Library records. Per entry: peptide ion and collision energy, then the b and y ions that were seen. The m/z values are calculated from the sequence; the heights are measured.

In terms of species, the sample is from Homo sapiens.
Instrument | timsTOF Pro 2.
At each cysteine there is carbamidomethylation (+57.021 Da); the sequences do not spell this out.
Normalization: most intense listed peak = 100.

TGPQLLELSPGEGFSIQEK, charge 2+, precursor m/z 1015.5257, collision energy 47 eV
• 384.188 / 50 b4
• 404.214 / 56 y3
• 497.272 / 35 b5
• 517.298 / 55 y4
• 604.330 / 100 y5
• 610.356 / 99 b6
• 739.398 / 62 b7
• 808.420 / 32 y7
• 852.483 / 14 b8
• 937.463 / 35 y8
• 939.515 / 66 b9
• 994.484 / 45 y9
• 1091.537 / 68 y10
• 1093.589 / 75 b11
• 1178.569 / 32 y11
• 1222.631 / 27 b12
• 1291.653 / 40 y12
• 1420.695 / 17 y13
• 1533.780 / 35 y14

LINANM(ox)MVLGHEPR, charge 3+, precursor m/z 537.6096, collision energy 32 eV
• 298.151 / 41 y5++
• 341.218 / 75 b3
• 401.214 / 57 y3
• 538.273 / 100 y4
• 595.295 / 63 y5
• 635.805 / 61 y11++
• 670.328 / 33 b12++
• 673.334 / 22 b6
• 692.827 / 61 y12++
• 708.379 / 43 y6
• 807.447 / 52 y7
• 938.488 / 55 y8
• 1085.523 / 42 y9

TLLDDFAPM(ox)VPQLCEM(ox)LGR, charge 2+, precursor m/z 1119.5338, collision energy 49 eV
• 215.139 / 76 b2
• 705.345 / 44 b6
• 1020.471 / 100 b9
• 1022.476 / 68 y8
• 1119.529 / 39 y9
• 1119.539 / 42 b10
• 1365.632 / 54 y11
• 1533.722 / 69 y13

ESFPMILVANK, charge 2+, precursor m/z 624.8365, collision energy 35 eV
• 261.156 / 100 y2
• 431.261 / 60 y4
• 544.345 / 77 y5
• 657.429 / 51 y6
• 788.470 / 63 y7
• 885.523 / 56 y8
• 1032.591 / 96 y9

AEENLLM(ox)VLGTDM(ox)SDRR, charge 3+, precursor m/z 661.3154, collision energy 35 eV
• 331.220 / 68 y2
• 444.173 / 50 b4
• 533.751 / 100 y9++
• 557.257 / 82 b5
• 656.803 / 88 y11++
• 680.314 / 78 y5
• 713.345 / 85 y12++
• 769.887 / 61 y13++
• 826.908 / 76 y14++
• 891.430 / 51 y15++
• 916.444 / 13 b8
• 955.951 / 79 y16++

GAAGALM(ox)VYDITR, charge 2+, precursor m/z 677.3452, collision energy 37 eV
• 257.124 / 100 b4
• 328.162 / 60 b5
• 667.341 / 40 y5
• 766.409 / 85 y6
• 913.445 / 44 y7
• 1026.529 / 99 y8
• 1097.566 / 28 y9

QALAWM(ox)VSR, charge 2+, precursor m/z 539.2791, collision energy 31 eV
• 384.224 / 49 b4
• 508.255 / 74 y4
• 694.334 / 100 y5
• 765.371 / 41 y6
• 816.407 / 55 b7
• 878.455 / 44 y7
• 949.492 / 37 y8